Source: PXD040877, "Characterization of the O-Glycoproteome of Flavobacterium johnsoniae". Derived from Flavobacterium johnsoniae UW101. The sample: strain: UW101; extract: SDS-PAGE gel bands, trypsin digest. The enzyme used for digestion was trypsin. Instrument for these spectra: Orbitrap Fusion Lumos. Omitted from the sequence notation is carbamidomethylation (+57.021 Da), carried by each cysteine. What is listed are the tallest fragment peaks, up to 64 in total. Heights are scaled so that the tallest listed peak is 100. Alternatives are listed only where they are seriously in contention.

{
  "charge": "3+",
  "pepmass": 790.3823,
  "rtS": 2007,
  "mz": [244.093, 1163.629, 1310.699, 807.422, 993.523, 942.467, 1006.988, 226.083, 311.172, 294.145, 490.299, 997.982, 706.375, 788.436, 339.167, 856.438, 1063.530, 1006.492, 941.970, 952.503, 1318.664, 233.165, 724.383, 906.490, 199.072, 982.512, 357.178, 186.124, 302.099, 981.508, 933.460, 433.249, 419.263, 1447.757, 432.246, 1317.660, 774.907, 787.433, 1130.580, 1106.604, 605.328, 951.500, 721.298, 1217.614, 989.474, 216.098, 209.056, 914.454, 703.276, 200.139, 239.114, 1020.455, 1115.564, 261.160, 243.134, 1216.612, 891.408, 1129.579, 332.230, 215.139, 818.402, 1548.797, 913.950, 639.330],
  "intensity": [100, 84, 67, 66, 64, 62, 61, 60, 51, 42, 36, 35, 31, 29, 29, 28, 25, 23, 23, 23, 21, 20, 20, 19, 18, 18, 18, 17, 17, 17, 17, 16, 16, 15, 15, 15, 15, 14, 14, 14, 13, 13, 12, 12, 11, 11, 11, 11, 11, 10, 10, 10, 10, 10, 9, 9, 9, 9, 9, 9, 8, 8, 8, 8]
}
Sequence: ENIEGN(+0.98)YTHFGISVTTDASGKK
Probability correct: 98%
Molecular formula: C102H157N27O38; Precursor error: +2.9 ppm; Explained intensity: 66%; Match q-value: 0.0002; Protein: Allergen V5/Tpx-1 family protein (Fjoh_4541, A5FB75); Taxon: Flavobacterium johnsoniae; Stretches of unproven order: E1-N2, G20-K22
Labelled peaks: 244.093 b2; 1163.629 y12; 1310.699 y13; 807.422 y8; 993.523 y10; 942.467 y18^2; 1006.988 y19^2; 226.083 b2-H2O; 490.299 y5; 997.982 y19-H2O^2; 706.375 y7; 339.167 b3-H2O; 856.438 y16^2; 1063.530 y20^2; 724.383 y14^2; 906.490 y9; 357.178 b3; 186.124 internal GK; 302.099 internal EGN(+0.98); 933.460 y18-H2O^2; 419.263 y4; 1447.757 y14; 774.907 y15^2; 1106.604 y11; 605.328 y6; 216.098 a2; 914.454 y17^2 M+1; 239.114 internal TH; 243.134 internal IE; 332.230 y3; 215.139 internal IE-CO; 1548.797 y15; 913.950 y17^2